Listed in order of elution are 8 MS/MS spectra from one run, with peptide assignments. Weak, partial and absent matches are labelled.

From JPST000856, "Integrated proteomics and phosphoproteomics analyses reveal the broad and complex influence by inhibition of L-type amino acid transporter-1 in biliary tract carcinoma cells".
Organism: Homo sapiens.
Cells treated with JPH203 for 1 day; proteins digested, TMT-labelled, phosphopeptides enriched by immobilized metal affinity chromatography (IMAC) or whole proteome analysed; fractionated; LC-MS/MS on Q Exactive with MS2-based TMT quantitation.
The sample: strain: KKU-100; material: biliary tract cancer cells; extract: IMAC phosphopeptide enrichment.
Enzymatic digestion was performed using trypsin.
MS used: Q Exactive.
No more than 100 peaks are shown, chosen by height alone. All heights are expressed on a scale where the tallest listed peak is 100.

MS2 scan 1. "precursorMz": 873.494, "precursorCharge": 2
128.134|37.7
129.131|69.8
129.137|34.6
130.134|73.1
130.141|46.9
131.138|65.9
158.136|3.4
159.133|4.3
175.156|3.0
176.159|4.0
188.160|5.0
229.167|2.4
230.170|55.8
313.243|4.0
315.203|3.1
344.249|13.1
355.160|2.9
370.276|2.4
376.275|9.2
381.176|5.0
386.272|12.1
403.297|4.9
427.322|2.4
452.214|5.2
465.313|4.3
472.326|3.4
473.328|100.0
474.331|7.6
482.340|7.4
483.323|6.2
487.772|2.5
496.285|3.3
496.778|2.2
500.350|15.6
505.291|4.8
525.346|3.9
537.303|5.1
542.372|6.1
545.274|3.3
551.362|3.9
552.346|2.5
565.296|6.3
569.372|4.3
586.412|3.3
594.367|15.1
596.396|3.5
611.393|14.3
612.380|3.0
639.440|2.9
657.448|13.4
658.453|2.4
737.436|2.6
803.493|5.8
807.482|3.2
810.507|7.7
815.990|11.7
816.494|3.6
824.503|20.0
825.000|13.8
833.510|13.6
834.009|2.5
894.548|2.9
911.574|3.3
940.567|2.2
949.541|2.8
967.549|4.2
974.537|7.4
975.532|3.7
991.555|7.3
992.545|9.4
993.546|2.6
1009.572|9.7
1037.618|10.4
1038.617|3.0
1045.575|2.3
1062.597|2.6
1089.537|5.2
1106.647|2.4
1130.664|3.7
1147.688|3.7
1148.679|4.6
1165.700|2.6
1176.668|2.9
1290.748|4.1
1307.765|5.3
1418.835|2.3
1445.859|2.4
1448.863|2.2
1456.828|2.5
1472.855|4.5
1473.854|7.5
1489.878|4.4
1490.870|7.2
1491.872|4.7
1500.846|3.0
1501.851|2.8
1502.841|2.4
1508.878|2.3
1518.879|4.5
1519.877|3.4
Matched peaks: tag reporter at 128.134, tag reporter at 129.131, tag reporter at 129.137, tag reporter at 130.134, tag reporter at 130.141, tag reporter at 131.138, intact tag at 230.170, internal PADA at 355.160, y1 at 376.275, internal PPAD at 381.176, b1 at 386.272, internal PPADA at 452.214, y2 at 473.328, y2 M+1 at 474.331, b7-98^2 at 496.285, b2-17 at 525.346, b2 at 542.372, b7^2 at 545.274, internal PPADAI at 565.296, y3 at 586.412, b3-98 at 611.393, y4-18 at 639.440, y4 at 657.448, y4 M+1 at 658.453, prec-98^2 at 824.503, prec-98^2 M+1 at 825.000, y7 at 940.567, b7-98 at 991.555, y8 at 1037.618, y8 M+1 at 1038.617, b8-98 at 1062.597, b7 at 1089.537, y9-98 at 1106.647
Top hit: [+229.1629]-RRS[+79.9663]PPADAIPK[+229.1629]
Match confidence: high
Calculated mass: 1744.9755 Da | Intensity explained: 67% | Bond coverage: 8 of 10 | Order taken from the database: P5-D7

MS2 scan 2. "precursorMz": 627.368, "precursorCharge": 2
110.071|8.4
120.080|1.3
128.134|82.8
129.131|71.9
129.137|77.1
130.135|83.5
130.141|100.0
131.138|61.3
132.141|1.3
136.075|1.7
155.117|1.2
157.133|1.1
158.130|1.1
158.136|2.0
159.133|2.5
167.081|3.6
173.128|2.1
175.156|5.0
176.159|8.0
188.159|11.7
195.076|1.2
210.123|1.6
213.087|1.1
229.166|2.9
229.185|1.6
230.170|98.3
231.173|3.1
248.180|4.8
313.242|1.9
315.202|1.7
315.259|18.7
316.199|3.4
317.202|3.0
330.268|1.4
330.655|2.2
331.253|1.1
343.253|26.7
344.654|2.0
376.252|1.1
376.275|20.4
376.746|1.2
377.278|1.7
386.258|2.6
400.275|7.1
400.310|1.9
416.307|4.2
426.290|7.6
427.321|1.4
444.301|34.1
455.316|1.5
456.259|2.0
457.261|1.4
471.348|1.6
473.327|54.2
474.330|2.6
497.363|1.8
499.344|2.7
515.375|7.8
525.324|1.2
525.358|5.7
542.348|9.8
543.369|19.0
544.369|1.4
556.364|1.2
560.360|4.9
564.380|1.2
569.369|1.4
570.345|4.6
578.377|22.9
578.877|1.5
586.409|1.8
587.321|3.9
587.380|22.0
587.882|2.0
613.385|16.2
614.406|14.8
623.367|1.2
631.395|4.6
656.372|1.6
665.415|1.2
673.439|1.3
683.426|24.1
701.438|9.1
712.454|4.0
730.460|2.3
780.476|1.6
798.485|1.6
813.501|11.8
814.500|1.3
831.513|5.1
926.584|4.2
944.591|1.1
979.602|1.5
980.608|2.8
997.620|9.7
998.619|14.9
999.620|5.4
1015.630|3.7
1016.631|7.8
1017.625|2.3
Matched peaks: tag reporter at 128.134, tag reporter at 129.131, tag reporter at 129.137, tag reporter at 130.135, tag reporter at 130.141, tag reporter at 131.138, tag reporter M+1 at 132.141, intact tag at 230.170, intact tag M+1 at 231.173, a1 at 315.259, b1 at 343.253, y1 at 376.275, y1 M+1 at 377.278, a2 at 416.307, b2-18 at 426.290, b2 at 444.301, y2-18 at 455.316, y2 at 473.327, y2 M+1 at 474.330, a3 at 515.375, b3-18 at 525.358, y3-98 at 542.348, b3 at 543.369, b3 M+1 at 544.369, prec-98^2 at 578.377, prec-98^2 M+1 at 578.877, a4 at 586.409, y4-98 at 613.385, b4 at 614.406, b5-98 at 683.426, y5-98 at 712.454, b6-98 at 780.476, y6-98 at 813.501, y6-98 M+1 at 814.500
Top hit: [+229.1629]-LTVAS[+79.9663]PK[+229.1629]
Match confidence: high
Calculated mass: 1252.7198 Da | Intensity explained: 80% | Bond coverage: 6 of 6 | Order taken from the database: none

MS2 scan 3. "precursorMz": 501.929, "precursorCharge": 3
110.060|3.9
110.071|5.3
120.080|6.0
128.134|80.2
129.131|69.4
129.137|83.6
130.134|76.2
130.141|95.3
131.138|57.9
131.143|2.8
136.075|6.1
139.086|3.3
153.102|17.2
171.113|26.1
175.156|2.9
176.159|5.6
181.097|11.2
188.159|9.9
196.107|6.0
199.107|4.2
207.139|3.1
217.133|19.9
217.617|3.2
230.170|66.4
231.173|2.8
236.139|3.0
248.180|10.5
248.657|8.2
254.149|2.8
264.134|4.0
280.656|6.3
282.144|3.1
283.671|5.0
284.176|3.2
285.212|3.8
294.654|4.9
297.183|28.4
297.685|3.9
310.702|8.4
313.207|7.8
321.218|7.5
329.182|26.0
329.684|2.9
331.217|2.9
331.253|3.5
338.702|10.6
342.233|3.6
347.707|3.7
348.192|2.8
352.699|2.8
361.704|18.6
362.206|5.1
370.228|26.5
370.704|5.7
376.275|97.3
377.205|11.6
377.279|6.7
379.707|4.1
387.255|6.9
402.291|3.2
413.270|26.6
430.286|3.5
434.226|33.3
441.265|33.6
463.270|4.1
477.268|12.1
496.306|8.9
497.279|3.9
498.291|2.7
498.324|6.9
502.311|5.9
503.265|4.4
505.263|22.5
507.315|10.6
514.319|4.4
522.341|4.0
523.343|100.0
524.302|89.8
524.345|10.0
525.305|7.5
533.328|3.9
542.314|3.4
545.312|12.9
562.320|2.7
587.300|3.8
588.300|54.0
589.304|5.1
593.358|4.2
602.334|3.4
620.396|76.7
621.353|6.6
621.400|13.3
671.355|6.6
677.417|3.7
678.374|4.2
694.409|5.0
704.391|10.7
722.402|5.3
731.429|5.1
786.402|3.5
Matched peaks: immonium F at 120.080, tag reporter at 128.134, tag reporter at 129.131, tag reporter at 129.137, tag reporter at 130.134, tag reporter at 130.141, tag reporter at 131.138, tag reporter at 131.143, intact tag at 230.170, intact tag M+1 at 231.173, y3^2 at 310.702, b2-64 at 370.228, y1 at 376.275, b1 at 377.205, y1 M+1 at 377.279, b2 at 434.226, b3-64 at 441.265, a3 at 477.268, b3 at 505.263, y2 at 523.343, y2 M+1 at 524.345, b4-98 at 588.300, b4-98 M+1 at 589.304, y3 at 620.396, y3 M+1 at 621.400, b6-98 at 786.402
Top hit: [+229.1629]-M[+15.9949]GAT[+79.9663]PTPFK[+229.1629]
Match confidence: high
Calculated mass: 1502.7610 Da | Intensity explained: 64% | Bond coverage: 6 of 8 | Order taken from the database: T4-T6

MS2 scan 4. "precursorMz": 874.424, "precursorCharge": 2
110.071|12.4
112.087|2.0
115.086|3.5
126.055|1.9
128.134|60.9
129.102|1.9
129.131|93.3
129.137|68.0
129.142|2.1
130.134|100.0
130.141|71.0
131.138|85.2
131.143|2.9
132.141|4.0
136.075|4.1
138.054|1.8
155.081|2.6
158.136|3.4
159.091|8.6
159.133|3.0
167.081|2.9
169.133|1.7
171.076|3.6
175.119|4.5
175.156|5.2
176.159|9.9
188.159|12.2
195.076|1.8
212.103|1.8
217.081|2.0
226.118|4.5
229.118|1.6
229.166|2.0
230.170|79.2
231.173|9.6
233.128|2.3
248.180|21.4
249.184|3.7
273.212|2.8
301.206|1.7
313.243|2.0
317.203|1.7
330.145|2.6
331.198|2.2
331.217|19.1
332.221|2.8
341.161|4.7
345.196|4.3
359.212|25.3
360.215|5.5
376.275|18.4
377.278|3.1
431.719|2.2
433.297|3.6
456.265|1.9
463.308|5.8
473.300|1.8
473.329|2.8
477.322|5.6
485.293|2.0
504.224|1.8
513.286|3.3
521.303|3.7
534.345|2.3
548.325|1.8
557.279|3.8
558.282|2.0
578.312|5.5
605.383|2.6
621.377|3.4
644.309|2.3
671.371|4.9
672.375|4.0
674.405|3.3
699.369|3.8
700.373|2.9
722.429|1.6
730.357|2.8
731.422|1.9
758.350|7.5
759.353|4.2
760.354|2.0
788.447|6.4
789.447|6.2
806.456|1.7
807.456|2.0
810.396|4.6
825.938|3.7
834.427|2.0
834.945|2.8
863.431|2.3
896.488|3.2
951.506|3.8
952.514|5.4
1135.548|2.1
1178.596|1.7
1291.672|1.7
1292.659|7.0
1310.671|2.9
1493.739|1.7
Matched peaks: tag reporter at 128.134, tag reporter at 129.131, tag reporter at 129.137, tag reporter at 129.142, tag reporter at 130.134, tag reporter at 130.141, tag reporter at 131.138, tag reporter at 131.143, tag reporter M+1 at 132.141, immonium Y at 136.075, immonium W at 159.091, intact tag at 230.170, intact tag M+1 at 231.173, a1 at 331.217, a1 M+1 at 332.221, internal PGW at 341.161, b1 at 359.212, b1 M+1 at 360.215, y1 at 376.275, y1 M+1 at 377.278, b2 at 456.265, y2 at 477.322, a3 at 485.293, internal PGWY at 504.224, b3 at 513.286, y3 at 605.383, a4 at 671.371, a4 M+1 at 672.375, y4-98 at 674.405, b4 at 699.369, b4 M+1 at 700.373, y5-98 at 731.422, y6-98 at 788.447, y6-98 M+1 at 789.447, y7-98 at 951.506, y10-98 at 1291.672
Top hit: [+229.1629]-EPGWYGGS[+79.9663]QTK[+229.1629]
Match confidence: high
Calculated mass: 1746.8384 Da | Intensity explained: 76% | Bond coverage: 7 of 10 | Order taken from the database: Y5-S8

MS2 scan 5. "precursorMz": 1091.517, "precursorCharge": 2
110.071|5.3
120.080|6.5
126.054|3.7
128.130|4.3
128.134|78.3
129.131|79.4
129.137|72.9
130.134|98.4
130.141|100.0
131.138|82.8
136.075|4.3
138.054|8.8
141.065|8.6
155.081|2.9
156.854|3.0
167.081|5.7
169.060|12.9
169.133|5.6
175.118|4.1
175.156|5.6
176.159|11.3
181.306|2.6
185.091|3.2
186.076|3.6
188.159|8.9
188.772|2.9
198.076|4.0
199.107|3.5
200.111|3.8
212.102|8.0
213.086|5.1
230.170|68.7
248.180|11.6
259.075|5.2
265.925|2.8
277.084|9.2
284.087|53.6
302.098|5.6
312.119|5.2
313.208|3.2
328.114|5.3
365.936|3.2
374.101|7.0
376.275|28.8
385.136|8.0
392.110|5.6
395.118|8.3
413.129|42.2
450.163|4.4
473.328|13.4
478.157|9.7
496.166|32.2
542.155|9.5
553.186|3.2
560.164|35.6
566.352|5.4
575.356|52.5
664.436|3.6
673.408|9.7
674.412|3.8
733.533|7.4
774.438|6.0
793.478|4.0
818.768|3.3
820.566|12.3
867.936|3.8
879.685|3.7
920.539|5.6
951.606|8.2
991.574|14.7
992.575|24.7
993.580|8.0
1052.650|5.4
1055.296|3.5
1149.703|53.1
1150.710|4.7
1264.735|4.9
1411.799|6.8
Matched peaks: immonium F at 120.080, tag reporter at 128.130, tag reporter at 128.134, tag reporter at 129.131, tag reporter at 129.137, tag reporter at 130.134, tag reporter at 130.141, tag reporter at 131.138, b2-98 at 169.060, intact tag at 230.170, b3-98 at 284.087, internal GDE at 302.098, internal DEM[+15.9949]-18 at 374.101, y1 at 376.275, internal DEM[+15.9949] at 392.110, b4-98 at 413.129, b5-98 at 560.164, y2 at 733.533, internal PTMSK[+229.1629] at 774.438, y3 at 820.566, y4 at 951.606, y5 at 1052.650, y6 at 1149.703, y6 M+1 at 1150.710, y7 at 1264.735, y8 at 1411.799
Top hit: [+42.0106]-S[+79.9663]GDEM[+15.9949]IFDPTMSK[+229.1629]K[+229.1629]
Match confidence: high
Calculated mass: 2181.0141 Da | Intensity explained: 69% | Bond coverage: 8 of 13 | Order taken from the database: S1-I6

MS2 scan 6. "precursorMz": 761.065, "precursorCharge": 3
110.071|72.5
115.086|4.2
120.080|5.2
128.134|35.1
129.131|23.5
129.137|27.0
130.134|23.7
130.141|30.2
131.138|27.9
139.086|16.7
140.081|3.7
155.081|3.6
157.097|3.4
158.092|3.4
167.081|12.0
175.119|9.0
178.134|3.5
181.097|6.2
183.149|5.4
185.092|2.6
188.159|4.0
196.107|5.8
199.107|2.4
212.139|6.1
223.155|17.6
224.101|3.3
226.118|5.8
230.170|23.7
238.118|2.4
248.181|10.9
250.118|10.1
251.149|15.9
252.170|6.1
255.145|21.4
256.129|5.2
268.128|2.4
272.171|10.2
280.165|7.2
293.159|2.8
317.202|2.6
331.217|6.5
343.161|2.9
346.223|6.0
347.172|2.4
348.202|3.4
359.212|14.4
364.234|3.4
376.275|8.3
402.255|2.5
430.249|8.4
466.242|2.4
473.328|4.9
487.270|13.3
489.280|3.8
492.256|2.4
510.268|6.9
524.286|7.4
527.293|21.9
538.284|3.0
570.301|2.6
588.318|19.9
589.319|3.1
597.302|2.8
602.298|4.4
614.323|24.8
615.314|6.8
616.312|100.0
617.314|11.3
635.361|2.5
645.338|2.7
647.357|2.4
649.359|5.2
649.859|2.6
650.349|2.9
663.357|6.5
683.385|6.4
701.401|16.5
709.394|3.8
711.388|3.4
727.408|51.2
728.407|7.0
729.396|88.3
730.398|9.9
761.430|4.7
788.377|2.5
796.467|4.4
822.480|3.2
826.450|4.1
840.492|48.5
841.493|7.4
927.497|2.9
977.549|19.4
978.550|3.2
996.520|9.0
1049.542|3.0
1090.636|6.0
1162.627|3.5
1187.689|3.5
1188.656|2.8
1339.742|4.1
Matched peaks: immonium H at 110.071, tag reporter at 128.134, tag reporter at 129.131, tag reporter at 129.137, tag reporter at 130.134, tag reporter at 130.141, tag reporter at 131.138, internal PG at 155.081, internal SP-28 at 157.097, y1-17 at 158.092, internal SP-18 at 167.081, y1 at 175.119, internal PT-18 at 181.097, internal SP at 185.092, internal PT at 199.107, internal LH-28 at 223.155, intact tag at 230.170, internal PGT-18 at 238.118, internal LH at 251.149, y2-17 at 255.145, internal PGT at 256.129, y2 at 272.171, a1 at 331.217, internal SPGT at 343.161, internal PLH at 348.202, b1 at 359.212, internal LHL at 364.234, a2 at 402.255, b2 at 430.249, b3 at 487.270, y9^2 at 489.280, y5-17 at 510.268, y5 at 527.293, a4 at 588.318, a4 M+1 at 589.319, y6-17 at 597.302, y6 at 614.323, b4 at 616.312, b4 M+1 at 617.314, a5 at 701.401, y7-18 at 709.394, b5-18 at 711.388, y7 at 727.408, y7 M+1 at 728.407, b5 at 729.396, b5 M+1 at 730.398, y8-18 at 822.480, b6 at 826.450, y8 at 840.492, y8 M+1 at 841.493, b7 at 927.497, y9 at 977.549, y9 M+1 at 978.550, b8-98 at 996.520, y10 at 1090.636, y11 at 1187.689
Top hit: [+229.1629]-EAGELPTS[+79.9663]PLHLLSPGTPR
Match confidence: high
Calculated mass: 2280.1718 Da | Intensity explained: 81% | Bond coverage: 16 of 18 | Order taken from the database: P15-T17

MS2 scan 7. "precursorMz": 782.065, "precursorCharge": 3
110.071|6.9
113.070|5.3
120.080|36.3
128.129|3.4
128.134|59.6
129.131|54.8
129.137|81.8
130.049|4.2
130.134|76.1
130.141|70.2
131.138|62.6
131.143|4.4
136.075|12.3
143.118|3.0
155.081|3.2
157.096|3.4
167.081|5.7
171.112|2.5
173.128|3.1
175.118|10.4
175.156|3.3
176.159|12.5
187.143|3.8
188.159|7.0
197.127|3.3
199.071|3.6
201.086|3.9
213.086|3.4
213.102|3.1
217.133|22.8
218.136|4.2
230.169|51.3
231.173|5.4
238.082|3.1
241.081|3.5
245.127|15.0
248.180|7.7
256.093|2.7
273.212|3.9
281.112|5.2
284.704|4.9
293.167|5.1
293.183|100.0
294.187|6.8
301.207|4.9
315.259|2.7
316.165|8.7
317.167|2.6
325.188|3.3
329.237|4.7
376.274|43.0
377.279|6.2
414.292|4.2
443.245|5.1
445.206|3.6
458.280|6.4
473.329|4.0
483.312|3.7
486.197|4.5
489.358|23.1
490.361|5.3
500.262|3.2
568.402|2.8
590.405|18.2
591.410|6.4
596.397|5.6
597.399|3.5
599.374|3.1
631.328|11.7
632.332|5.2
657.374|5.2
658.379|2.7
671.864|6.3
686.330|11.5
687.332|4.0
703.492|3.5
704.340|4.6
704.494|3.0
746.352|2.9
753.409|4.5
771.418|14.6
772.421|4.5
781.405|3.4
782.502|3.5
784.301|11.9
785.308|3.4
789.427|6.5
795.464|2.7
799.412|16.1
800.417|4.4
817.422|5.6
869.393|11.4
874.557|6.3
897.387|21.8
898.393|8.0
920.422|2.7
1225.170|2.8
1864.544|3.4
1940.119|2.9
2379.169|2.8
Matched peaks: immonium F at 120.080, tag reporter at 128.129, tag reporter at 128.134, tag reporter at 129.131, tag reporter at 129.137, tag reporter at 130.134, tag reporter at 130.141, tag reporter at 131.138, tag reporter at 131.143, intact tag at 230.169, intact tag M+1 at 231.173, internal PFA at 316.165, internal PFA M+1 at 317.167, y1 at 376.274, y1 M+1 at 377.279, b3-98 at 443.245, internal PFAE at 445.206, y2 at 489.358, y2 M+1 at 490.361, b4-98 at 500.262, y3 at 590.405, y3 M+1 at 591.410, b6-98 at 686.330, b6-98 M+1 at 687.332, y4 at 703.492, y4 M+1 at 704.494, b6 at 784.301, b6 M+1 at 785.308, b7-98 at 799.412, b7-98 M+1 at 800.417, a7 at 869.393, y6 at 874.557, b7 at 897.387, b7 M+1 at 898.393
Top hit: [+229.1629]-GSS[+79.9663]GEGLPFAEEGNLTIK[+229.1629]
Match confidence: low
Could also be: [+229.1629]-GS[+79.9663]SGEGLPFAEEGNLTIK[+229.1629] (low)
Too few site-determining ions to place the modification firmly.

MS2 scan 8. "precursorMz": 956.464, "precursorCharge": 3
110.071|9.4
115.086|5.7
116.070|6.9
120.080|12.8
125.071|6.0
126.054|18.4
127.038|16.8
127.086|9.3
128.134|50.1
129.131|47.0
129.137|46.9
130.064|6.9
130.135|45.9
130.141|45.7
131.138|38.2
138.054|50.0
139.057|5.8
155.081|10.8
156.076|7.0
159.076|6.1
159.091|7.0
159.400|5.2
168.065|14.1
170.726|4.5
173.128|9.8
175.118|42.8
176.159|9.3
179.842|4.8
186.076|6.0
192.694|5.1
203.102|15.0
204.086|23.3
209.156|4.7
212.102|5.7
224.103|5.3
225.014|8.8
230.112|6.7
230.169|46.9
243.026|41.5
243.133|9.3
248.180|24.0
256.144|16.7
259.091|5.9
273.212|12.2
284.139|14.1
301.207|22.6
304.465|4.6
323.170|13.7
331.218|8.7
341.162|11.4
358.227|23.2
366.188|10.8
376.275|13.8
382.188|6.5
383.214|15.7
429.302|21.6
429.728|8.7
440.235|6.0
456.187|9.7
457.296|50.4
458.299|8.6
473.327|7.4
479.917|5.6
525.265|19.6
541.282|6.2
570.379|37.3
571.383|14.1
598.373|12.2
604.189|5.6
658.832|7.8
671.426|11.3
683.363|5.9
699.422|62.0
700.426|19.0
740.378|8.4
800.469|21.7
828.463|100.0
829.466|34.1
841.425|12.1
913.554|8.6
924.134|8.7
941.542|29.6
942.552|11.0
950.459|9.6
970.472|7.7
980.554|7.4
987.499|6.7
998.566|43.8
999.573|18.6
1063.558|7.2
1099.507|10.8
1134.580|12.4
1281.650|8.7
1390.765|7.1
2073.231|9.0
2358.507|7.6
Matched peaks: internal GP-28 at 127.086, tag reporter at 128.134, tag reporter at 129.131, tag reporter at 129.137, tag reporter at 130.135, tag reporter at 130.141, tag reporter at 131.138, internal GP at 155.081, internal TG at 159.076, immonium W at 159.091, y1 at 175.118, internal TGA-18 at 212.102, internal TGA at 230.112, intact tag at 230.169, internal LE at 243.133, internal PW-28 at 256.144, internal EE at 259.091, a1 at 273.212, internal PW at 284.139, b1 at 301.207, y2 at 331.218, internal GPW at 341.162, b2 at 358.227, a3 at 429.302, y9-98^2 at 429.728, internal PWGD at 456.187, b3 at 457.296, b3 M+1 at 458.299, b4 at 570.379, b4 M+1 at 571.383, y13-98^2 at 658.832, a5 at 671.426, b5 at 699.422, b5 M+1 at 700.426, a6 at 800.469, b6 at 828.463, b6 M+1 at 829.466, a7 at 913.554, b7 at 941.542, b7 M+1 at 942.552, prec-18^3 at 950.459, b8-18 at 980.554, y10-98 at 987.499, b8 at 998.566, b8 M+1 at 999.573
Top hit: [+229.1629]-AGVLEELGPWGDSLEETGAATGS[+79.9663]RR
Match confidence: low
Could also be: [+229.1629]-AGVLEELGPWGDSLEETGAAT[+79.9663]GSRR (very low); [+229.1629]-AGVLEELGPWGDSLEET[+79.9663]GAATGSRR (very low); [+229.1629]-AGVLEELGPWGDS[+79.9663]LEETGAATGSRR (very low)
Too few site-determining ions to place the modification firmly.